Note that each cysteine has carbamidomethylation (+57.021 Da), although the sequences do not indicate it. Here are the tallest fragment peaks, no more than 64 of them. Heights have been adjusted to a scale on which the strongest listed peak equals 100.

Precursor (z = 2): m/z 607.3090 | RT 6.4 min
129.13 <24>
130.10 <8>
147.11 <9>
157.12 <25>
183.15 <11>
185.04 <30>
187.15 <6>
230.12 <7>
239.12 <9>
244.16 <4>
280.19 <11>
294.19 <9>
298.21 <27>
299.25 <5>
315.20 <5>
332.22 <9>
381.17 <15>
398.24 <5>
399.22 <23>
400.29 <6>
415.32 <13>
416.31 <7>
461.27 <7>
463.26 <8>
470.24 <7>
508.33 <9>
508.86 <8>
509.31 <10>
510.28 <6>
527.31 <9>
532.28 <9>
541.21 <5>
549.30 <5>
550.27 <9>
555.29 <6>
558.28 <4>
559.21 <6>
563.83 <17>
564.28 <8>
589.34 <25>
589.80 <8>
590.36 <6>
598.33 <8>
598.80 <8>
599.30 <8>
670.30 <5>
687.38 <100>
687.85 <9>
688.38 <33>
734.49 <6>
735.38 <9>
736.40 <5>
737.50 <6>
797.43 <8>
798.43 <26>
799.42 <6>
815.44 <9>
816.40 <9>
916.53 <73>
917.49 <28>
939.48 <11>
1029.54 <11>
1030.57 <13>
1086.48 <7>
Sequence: SPITQPEENAK (confident)
Molecular formula: C51H84N14O20; Calculated mass: 1212.5986 Da; Mass error: +4.0 ppm; Organism: Nitrosopumilus maritimus; Order taken from the database: P6-E7, N9-A10
Peaks accounted for: 129.13 y1-H2O, 147.11 y1, 157.12 a2, 185.04 b2, 280.19 b3-H2O, 298.21 b3, 315.20 y3-NH3, 332.22 y3, 381.17 b4-H2O, 399.22 b4, 400.29 b4 M+1, 461.27 y4, 509.31 b5-H2O, 527.31 b5, 563.83 y10²⁺, 598.33 precursor-H2O²⁺, 670.30 y6-NH3, 687.38 y6, 735.38 b7-H2O, 797.43 y7-H2O, 798.43 y7-NH3, 799.42 y7-NH3 M+1, 815.44 y7, 916.53 y8, 917.49 y8 M+1, 1029.54 y9

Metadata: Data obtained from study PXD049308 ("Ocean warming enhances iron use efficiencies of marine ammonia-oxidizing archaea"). This one is from Nitrosopumilus maritimus SCM1. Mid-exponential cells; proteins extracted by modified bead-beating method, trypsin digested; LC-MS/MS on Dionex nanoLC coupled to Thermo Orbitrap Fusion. Conditions of this sample: strain: SCM1; material: whole cells; medium: trace metal clean medium with 1 mM ammonia. Protease for the digest: trypsin. MS instrument: Orbitrap Fusion. Expect fragment mass errors of up to 0.5 m/z.